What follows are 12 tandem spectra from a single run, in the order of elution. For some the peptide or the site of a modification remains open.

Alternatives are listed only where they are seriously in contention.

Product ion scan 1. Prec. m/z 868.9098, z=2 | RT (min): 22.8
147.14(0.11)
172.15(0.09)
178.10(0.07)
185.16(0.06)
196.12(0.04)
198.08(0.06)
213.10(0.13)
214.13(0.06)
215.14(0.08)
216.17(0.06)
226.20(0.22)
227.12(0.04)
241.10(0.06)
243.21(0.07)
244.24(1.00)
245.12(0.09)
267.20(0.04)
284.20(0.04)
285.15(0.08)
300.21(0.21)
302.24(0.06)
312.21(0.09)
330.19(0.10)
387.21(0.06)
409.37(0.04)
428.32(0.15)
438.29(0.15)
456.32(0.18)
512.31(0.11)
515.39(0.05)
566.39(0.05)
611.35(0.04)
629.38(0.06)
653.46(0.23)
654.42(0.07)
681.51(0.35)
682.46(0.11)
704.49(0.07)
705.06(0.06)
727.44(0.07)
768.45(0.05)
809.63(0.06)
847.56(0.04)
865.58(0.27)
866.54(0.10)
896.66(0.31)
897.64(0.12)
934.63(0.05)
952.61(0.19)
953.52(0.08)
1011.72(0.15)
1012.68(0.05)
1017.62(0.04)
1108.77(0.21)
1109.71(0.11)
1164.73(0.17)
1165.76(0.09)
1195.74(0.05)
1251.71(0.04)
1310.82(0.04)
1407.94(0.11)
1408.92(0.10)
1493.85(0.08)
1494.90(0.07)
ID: GGGASPDSPN[Deamidated]SKPQPDPK
Posterior probability: 0.95
Other possibilities: none found
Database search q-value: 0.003
Order taken from the database: P13-Q14, P15-D16
Identified fragments:
y1: 147.14
b3: 172.15
a4: 215.14
y2-H2O or b4-NH3: 226.20
b4: 243.21
y2: 244.24
a5: 302.24
b5-H2O: 312.21
b5: 330.19
b6-H2O: 409.37
y4-H2O: 438.29
y4: 456.32
y5-H2O: 566.39
b8-H2O: 611.35
b8: 629.38
y6: 681.51
y6 isotope: 682.46
y13(2+): 704.49
y7: 809.63
y8: 896.66
y8 isotope: 897.64
y9: 1011.72
y9 isotope: 1012.68
y10: 1108.77
y10 isotope: 1109.71
y11: 1195.74
y12: 1310.82
y13: 1407.94
y13 isotope: 1408.92
b16: 1493.85

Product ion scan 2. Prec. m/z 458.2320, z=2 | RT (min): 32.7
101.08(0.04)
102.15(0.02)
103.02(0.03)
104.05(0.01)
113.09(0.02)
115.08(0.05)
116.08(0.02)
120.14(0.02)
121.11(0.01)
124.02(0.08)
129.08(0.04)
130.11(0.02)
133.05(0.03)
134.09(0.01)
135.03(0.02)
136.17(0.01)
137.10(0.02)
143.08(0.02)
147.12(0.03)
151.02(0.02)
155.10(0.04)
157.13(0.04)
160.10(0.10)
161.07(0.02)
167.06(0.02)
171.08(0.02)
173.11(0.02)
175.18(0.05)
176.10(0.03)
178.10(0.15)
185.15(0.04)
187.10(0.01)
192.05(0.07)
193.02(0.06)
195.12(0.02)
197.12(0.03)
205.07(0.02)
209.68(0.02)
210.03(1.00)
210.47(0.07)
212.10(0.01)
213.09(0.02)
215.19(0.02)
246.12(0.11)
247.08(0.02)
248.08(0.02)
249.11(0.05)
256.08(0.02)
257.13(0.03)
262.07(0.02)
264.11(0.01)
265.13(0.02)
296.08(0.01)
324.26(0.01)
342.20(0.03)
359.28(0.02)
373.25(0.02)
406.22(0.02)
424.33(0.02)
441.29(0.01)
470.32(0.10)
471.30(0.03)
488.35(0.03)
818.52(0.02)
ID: PSFNPPEK
Posterior probability: 0.70
Other possibilities: none found
Identified fragments:
imm. F: 120.14
y1-H2O: 129.08
y1: 147.12
a2: 157.13
b2: 185.15
y3: 373.25
y4: 470.32
y4 isotope: 471.30

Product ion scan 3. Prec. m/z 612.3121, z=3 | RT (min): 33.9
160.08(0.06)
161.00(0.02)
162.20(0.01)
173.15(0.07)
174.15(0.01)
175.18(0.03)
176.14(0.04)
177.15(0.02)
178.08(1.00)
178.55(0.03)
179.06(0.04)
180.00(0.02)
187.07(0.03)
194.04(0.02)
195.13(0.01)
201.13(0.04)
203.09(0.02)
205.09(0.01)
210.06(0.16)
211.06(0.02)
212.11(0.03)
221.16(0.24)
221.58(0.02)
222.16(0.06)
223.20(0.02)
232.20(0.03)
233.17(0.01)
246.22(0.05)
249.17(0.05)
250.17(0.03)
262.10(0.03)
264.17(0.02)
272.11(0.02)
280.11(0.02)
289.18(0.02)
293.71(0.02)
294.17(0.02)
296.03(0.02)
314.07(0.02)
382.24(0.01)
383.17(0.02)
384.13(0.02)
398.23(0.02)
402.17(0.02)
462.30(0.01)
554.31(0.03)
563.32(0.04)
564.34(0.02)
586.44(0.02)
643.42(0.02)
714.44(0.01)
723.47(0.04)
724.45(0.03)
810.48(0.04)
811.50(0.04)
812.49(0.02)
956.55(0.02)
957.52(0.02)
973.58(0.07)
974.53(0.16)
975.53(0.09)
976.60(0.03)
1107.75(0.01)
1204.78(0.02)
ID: SLAAC[Carbamidomethyl]KPPPGAAAGPAGDAR
Posterior probability: 0.90
Other possibilities: none found
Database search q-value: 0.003
Order taken from the database: S1-L2, A3-K6, P8-A16, G17-D18
Identified fragments:
a2: 173.15
y1: 175.18
b2: 201.13
y4(2+): 210.06
y2: 246.22
y13(2+): 554.31
y14: 1204.78

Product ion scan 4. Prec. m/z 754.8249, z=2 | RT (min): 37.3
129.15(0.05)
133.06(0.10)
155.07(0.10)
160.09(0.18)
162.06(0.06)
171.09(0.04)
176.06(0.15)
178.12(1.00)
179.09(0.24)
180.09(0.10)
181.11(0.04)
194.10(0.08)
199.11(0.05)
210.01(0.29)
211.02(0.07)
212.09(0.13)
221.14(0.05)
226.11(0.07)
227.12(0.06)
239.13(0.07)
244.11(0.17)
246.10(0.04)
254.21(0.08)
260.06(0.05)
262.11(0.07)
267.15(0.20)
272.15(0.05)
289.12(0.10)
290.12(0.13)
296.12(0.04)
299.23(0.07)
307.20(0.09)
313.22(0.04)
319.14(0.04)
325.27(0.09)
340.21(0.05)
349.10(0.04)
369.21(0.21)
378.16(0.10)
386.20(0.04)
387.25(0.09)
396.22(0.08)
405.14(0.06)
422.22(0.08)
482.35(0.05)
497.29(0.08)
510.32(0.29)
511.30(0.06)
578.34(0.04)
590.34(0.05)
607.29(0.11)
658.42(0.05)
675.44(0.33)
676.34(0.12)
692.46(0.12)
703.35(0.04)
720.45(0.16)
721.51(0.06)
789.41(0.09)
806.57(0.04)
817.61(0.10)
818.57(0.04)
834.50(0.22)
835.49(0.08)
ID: HEENPINPGVDQC[Carbamidomethyl]
Posterior probability: 0.99
Other possibilities: none found
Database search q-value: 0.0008
Order taken from the database: H1-E2, G9-V10
Identified fragments:
y1: 179.09
a2: 239.13
b2: 267.15
y2-H2O: 289.12
y2-NH3: 290.12
y2: 307.20
b3-H2O: 378.16
b3: 396.22
y3-NH3: 405.14
y3: 422.22
a4: 482.35
b4: 510.32
b4 isotope: 511.30
y5: 578.34
b5-NH3: 590.34
b5: 607.29
y6-NH3: 658.42
y6: 675.44
y6 isotope: 676.34
a6: 692.46
b6-NH3: 703.35
b6: 720.45
b6 isotope: 721.51
y7: 789.41
b7: 834.50
b7 isotope: 835.49

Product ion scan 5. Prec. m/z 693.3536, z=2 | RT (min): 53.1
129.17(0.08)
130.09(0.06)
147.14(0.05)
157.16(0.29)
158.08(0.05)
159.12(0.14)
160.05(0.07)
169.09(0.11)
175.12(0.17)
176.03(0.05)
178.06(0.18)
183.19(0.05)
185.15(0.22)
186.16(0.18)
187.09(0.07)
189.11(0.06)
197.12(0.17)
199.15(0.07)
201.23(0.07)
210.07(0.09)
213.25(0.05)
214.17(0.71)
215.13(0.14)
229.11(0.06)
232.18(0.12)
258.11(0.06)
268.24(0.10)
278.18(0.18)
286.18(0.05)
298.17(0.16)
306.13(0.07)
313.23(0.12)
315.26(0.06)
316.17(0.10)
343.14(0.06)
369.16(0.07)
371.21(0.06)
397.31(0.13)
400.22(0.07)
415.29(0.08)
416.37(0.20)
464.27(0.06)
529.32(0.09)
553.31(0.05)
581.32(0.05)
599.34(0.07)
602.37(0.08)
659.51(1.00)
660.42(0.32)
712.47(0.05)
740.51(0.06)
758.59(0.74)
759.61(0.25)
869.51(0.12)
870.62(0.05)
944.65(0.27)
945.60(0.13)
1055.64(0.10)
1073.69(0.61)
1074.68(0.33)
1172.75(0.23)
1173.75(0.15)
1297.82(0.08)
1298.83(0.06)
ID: VNVEE[Carbamidomethyl]VGGEALGR
Posterior probability: 0.60
Other possibilities: VNVE[Carbamidomethyl]EVGGEALGR (0.15)
Identified fragments (best match):
y1-H2O: 157.16
y1: 175.12
b2-NH3: 197.12
b2: 214.17
y2: 232.18
b3: 313.23
y4: 416.37
y6: 602.37
y7: 659.51
y7 isotope: 660.42
y8-H2O: 740.51
y8: 758.59
y8 isotope: 759.61
y9: 944.65
y9 isotope: 945.60
y10-H2O: 1055.64
y10: 1073.69
y10 isotope: 1074.68
y11: 1172.75
y11 isotope: 1173.75

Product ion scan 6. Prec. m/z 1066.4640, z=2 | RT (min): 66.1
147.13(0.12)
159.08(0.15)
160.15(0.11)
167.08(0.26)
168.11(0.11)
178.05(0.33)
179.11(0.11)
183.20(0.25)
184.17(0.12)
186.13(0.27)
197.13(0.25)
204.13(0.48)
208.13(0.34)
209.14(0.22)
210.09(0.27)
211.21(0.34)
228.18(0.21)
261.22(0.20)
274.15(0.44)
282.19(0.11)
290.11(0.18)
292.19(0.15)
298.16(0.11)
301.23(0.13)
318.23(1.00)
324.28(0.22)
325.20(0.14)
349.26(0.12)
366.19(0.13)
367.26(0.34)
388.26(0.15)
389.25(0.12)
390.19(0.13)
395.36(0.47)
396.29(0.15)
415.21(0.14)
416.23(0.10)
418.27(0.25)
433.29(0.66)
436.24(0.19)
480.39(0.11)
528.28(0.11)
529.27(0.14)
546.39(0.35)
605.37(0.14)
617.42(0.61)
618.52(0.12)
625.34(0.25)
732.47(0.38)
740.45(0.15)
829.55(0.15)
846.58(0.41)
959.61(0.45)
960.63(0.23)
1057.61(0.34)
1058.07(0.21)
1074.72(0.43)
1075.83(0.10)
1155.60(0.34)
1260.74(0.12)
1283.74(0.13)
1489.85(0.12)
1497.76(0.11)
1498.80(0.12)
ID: QPGTSGN[Deamidated]DNWDLNDALDGGGK
Posterior probability: 0.40
Other possibilities: QPGTSGNDN[Deamidated]WDLNDALDGGGK (0.25); QPGTSGNDNWDLNDALDGGGK with an M+1 precursor (0.15); Q[Deamidated]PGTSGNDNWDLNDALDGGGK (0.15)
Identified fragments (best match):
y1: 147.13
imm. W: 159.08
y2-H2O: 186.13
y2: 204.13
b2-H2O: 208.13
y3: 261.22
y4-NH3: 301.23
y4: 318.23
b4-H2O: 366.19
b4-NH3: 367.26
y5: 433.29
y10(2+): 480.39
b6: 528.28
y6: 546.39
y7: 617.42
y7 isotope: 618.52
b7-H2O: 625.34
y8: 732.47
b8-H2O: 740.45
y9-NH3: 829.55
y9: 846.58
y10: 959.61
y10 isotope: 960.63
prec-H2O(2+): 1057.61
y11: 1074.72
y11 isotope: 1075.83
b11-H2O: 1155.60
y12: 1260.74
y14: 1489.85
b14-H2O: 1497.76

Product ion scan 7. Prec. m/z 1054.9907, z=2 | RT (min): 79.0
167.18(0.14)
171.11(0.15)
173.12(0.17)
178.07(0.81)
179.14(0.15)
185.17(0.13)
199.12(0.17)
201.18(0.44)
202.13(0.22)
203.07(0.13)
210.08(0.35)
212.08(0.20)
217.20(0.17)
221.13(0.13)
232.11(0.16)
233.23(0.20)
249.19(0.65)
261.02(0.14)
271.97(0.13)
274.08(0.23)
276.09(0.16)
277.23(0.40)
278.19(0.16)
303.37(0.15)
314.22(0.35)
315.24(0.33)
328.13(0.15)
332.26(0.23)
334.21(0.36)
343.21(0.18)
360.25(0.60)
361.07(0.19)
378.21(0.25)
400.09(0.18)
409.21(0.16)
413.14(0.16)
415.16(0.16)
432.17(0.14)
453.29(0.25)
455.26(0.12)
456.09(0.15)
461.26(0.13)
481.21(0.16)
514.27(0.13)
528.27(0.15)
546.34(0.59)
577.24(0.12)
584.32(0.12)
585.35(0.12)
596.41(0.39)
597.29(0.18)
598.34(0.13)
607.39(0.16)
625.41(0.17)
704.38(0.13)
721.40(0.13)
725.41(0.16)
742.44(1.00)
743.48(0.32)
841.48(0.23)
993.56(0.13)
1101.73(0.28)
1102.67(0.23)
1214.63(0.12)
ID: YITVAC[Carbamidomethyl]EGNPYVPVHFDGA
Posterior probability: 0.90
Other possibilities: none found
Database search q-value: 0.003
Order taken from the database: Y1-I2, V4-N9, P10-Y11, P13-V14, F16-A19
Identified fragments:
a2: 249.19
b2: 277.23
b3-H2O: 360.25
b3-H2O isotope: 361.07
b3: 378.21
y4: 409.21
y5-H2O: 528.27
y5: 546.34
y7: 742.44
y7 isotope: 743.48
y8: 841.48
y10: 1101.73
y10 isotope: 1102.67

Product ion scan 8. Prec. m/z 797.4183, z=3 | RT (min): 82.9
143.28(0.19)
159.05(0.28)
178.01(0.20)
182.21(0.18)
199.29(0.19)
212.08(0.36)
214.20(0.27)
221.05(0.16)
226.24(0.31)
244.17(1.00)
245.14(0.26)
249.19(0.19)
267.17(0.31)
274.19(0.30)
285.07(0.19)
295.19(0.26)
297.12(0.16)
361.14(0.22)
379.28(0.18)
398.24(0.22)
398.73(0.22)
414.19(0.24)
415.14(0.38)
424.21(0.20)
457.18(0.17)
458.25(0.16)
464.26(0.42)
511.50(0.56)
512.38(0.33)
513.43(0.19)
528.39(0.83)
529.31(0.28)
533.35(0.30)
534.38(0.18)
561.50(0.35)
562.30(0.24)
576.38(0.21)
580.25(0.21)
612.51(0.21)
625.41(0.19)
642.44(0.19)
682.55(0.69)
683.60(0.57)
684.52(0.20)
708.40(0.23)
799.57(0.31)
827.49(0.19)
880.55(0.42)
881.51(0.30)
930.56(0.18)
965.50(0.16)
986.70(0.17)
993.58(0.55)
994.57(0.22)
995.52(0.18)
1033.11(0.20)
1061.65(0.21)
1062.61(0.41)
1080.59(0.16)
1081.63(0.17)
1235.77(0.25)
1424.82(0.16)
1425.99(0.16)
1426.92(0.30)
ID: INGLENRVEVGKDQEFAVDTR with an M+1 precursor
Posterior probability: 0.65
Other possibilities: none found
Identified fragments:
b3(2+): 143.28
b3-H2O: 267.17
b3: 285.07
b4: 398.24
y5 or b15(3+): 561.50
y12(2+): 682.55
y6: 708.40
y8: 965.50
y9: 1080.59
y19(2+): 1081.63
b13: 1424.82
b13 isotope: 1425.99

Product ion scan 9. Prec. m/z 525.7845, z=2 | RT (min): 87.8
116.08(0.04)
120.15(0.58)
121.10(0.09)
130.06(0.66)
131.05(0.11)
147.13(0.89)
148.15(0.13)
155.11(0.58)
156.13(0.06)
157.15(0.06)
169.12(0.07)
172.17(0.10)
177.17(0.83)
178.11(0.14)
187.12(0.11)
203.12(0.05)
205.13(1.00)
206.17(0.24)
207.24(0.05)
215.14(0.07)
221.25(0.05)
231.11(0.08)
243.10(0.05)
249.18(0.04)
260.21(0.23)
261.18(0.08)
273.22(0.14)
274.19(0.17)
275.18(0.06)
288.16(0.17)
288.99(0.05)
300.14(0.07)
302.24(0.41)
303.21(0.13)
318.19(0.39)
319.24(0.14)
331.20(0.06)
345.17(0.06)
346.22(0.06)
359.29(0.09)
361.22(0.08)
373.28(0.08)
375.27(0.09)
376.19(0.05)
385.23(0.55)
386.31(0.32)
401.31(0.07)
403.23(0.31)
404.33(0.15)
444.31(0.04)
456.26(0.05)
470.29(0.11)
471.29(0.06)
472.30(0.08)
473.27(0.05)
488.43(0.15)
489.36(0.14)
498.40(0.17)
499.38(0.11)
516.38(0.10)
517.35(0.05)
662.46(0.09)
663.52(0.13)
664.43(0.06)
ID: GFLAPGFTLQ
Posterior probability: 0.99
Other possibilities: none found
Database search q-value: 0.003
Order taken from the database: G1-F2, P5-F7
Identified fragments:
imm. F: 120.15
y1: 147.13
a2: 177.17
b2-H2O: 187.12
b2: 205.13
y2-NH3: 243.10
y2: 260.21
b3-H2O: 300.14
b3: 318.19
y3: 361.22
y6: 662.46

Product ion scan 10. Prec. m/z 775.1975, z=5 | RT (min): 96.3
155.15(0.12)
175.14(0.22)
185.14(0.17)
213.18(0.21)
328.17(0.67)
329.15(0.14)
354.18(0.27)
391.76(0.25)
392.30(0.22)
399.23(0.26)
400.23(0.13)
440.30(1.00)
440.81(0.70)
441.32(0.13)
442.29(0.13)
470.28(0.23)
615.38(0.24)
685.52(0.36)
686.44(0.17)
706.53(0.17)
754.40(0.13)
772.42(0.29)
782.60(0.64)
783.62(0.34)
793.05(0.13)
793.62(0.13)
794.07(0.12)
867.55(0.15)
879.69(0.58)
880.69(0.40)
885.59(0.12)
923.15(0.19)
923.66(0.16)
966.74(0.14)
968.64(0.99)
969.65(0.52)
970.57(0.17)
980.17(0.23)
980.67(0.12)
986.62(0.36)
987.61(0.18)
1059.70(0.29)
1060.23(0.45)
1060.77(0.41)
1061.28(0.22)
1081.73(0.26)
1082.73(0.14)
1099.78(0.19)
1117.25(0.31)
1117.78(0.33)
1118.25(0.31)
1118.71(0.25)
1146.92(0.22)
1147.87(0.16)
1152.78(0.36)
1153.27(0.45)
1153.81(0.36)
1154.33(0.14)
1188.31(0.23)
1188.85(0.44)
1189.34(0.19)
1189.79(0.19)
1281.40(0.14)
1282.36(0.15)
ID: TDHPYASLTLPDDAAADC[Carbamidomethyl]LFLRPGQPGLPPFLLHR
Posterior probability: 0.99
Other possibilities: none found
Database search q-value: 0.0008
Order taken from the database: T1-H3, P4-S7, P11-D12, D13-A14, C18-L19, F20-Q25, P26-L28, F31-H34
Identified fragments:
y1: 175.14
b3: 354.18
y7(2+): 440.30
y5: 685.52
y5 isotope: 686.44
b7-H2O: 754.40
b7: 772.42
y6: 782.60
y6 isotope: 783.62
b8-H2O: 867.55
y7: 879.69
y7 isotope: 880.69
b8: 885.59
y16(2+): 923.15
b9: 986.62
b9 isotope: 987.61
y18(2+): 1059.70
b10: 1099.78
y19(2+): 1117.25
y10: 1146.92
y10 isotope: 1147.87
y20(2+): 1152.78
y21(2+): 1188.31
y23(2+): 1281.40

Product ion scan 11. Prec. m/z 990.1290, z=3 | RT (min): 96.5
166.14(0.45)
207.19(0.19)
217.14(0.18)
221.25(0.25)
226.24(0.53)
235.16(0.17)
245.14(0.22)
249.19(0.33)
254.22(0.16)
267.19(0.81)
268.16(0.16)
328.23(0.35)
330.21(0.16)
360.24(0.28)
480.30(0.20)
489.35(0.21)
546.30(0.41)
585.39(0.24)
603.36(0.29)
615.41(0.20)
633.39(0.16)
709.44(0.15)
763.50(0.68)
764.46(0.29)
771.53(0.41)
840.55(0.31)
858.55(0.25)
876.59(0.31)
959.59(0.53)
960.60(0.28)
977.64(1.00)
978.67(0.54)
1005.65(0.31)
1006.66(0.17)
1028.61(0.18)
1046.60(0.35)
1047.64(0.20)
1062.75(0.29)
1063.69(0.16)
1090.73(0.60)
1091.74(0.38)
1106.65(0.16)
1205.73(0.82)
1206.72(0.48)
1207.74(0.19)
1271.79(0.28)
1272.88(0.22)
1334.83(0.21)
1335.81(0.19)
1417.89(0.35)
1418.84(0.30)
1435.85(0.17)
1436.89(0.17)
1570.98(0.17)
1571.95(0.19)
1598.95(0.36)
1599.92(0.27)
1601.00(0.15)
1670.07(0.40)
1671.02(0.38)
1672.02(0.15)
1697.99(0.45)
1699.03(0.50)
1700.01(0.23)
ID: RPC[Carbamidomethyl]FSDLTLDETYVPKPFDGESFTF
Posterior probability: 0.99
Other possibilities: none found
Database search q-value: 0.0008
Order taken from the database: R1-P2, C3-D6, P15-K16, P17-F23
Identified fragments:
y1: 166.14
a2: 226.24
b2: 254.22
y2: 267.19
b8(2+): 489.35
b10(2+): 603.36
b12-H2O(2+): 709.44
b6: 763.50
b6 isotope: 764.46
b14-H2O(2+): 840.55
b7-H2O: 858.55
b7: 876.59
b8-H2O: 959.59
b8: 977.64
b8 isotope: 978.67
y9-H2O: 1028.61
y9: 1046.60
y9 isotope: 1047.64
a9: 1062.75
b9: 1090.73
b9 isotope: 1091.74
b10: 1205.73
b10 isotope: 1206.72
y11: 1271.79
y11 isotope: 1272.88
b11: 1334.83
b11 isotope: 1335.81
b12: 1435.85
b12 isotope: 1436.89
b13: 1598.95
b13 isotope: 1599.92
b14: 1697.99
b14 isotope: 1699.03

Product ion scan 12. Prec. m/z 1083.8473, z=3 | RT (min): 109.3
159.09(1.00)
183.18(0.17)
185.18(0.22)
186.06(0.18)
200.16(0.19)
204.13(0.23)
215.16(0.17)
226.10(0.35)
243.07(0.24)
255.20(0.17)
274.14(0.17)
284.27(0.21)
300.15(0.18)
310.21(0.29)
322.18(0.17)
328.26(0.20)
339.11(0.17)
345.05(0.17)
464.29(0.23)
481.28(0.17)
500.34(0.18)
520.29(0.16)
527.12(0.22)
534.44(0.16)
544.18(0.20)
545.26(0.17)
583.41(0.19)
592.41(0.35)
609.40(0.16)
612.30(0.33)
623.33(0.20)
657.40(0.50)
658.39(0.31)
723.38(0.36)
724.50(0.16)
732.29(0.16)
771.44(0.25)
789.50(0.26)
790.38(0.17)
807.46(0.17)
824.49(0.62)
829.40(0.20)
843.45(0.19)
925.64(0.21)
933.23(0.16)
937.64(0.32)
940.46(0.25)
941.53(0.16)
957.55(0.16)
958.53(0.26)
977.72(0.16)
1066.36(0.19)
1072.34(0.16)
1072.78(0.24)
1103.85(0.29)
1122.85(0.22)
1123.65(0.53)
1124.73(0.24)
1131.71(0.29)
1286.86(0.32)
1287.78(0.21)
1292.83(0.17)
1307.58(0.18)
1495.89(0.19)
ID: [Carbamidomethyl]-QGFGNIDGEYWLGLENIYWLTNQGNYK
Posterior probability: 0.30
Other possibilities: none found
Identified fragments:
imm. W: 159.09
a2: 215.16
b2-NH3: 226.10
b2: 243.07
y2: 310.21
y4-NH3: 464.29
y4: 481.28
y5-NH3: 592.41
y5: 609.40
b6-NH3: 657.40
y6: 723.38
y6 isotope: 724.50
b7-H2O: 771.44
b7: 789.50
b7 isotope: 790.38
y7-NH3: 807.46
y7: 824.49
b8-NH3: 829.40
y8: 937.64
b9-H2O: 957.55
b9-NH3: 958.53
y9: 1123.65
y9 isotope: 1124.73
y10: 1286.86
y10 isotope: 1287.78
b11-NH3: 1307.58

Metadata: The protease here was trypsin. Fragmented using HCD. Fragments were measured at unit resolution, so match them within 0.5 m/z.